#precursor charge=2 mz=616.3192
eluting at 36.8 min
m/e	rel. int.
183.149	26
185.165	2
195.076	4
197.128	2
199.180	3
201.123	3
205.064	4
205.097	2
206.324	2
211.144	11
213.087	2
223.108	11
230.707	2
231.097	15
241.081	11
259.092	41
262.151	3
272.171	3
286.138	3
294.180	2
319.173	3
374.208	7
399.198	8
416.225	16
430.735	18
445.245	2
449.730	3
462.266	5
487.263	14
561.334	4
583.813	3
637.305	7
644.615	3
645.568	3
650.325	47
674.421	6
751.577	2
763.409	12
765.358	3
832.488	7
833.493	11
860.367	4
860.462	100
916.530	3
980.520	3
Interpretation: EEIPIYAPGSR
Probability correct: 0.99
Molecular formula: C55H86N14O18
Precursor error: -0.5 ppm
Explained intensity: 75%
Bond coverage: 8 of 10
From protein: Orotate phosphoribosyltransferase (pyrE, Q8KG85)
Species: Chlorobaculum tepidum
Order taken from the database: S10-R11
Fragment ions:
int IP-CO	183.149
int IP	211.144
a2	231.097
b2-H2O	241.081
b2	259.092
y2	262.151
y3	319.173
int PIY	374.208
y4-NH3	399.198
y4	416.225
y8++	430.735
int PIYA	445.245
y5	487.263
y6	650.325
y7	763.409
y8	860.462

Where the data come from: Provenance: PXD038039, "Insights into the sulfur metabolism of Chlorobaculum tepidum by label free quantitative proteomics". The analysed material came from Chlorobaculum tepidum TLS. Sample conditions: material: extracellular sulfur globules; time: 20 hours post incubation. Proteins were subjected to digestion with trypsin. Spectra were acquired by HCD fragmentation.